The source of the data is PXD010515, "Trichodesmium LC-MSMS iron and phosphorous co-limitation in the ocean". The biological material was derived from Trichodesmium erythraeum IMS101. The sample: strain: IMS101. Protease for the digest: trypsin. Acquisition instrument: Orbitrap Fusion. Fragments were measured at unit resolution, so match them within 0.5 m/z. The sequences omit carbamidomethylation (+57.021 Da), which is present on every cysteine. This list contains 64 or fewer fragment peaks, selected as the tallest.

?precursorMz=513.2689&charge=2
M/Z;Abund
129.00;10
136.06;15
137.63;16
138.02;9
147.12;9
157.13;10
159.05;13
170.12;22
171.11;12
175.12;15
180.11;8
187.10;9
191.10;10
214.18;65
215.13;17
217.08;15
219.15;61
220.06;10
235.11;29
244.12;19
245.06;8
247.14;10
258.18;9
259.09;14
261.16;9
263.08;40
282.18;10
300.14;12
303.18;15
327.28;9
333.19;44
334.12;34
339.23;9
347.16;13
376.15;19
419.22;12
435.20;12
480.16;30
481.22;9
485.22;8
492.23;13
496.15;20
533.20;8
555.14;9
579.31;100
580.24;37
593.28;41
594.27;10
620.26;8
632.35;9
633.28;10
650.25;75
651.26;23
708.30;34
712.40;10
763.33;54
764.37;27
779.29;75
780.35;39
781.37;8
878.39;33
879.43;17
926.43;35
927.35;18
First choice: VFADLFGEK, probability 99%
Molecular formula: C49H72N10O14
Theoretical neutral mass: 1024.5229 Da
Precursor error: +0.3 ppm
Backbone bonds with an ion: 7 of 8
Protein: Glycoside hydrolase, family 57 (Tery_2345, Q112K9)
Residues: 151-159
Species: Trichodesmium erythraeum
Order not shown by the fragments: G7-E8
What each peak is: 147.12 [y1], 219.15 [a2], 247.14 [b2], 259.09 [y2-NH3], 300.14 [b3-H2O], 333.19 [y3], 480.16 [y4], 481.22 [y4 13C], 593.28 [y5], 594.27 [y5 13C], 708.30 [y6], 779.29 [y7], 780.35 [y7 13C], 926.43 [y8], 927.35 [y8 13C]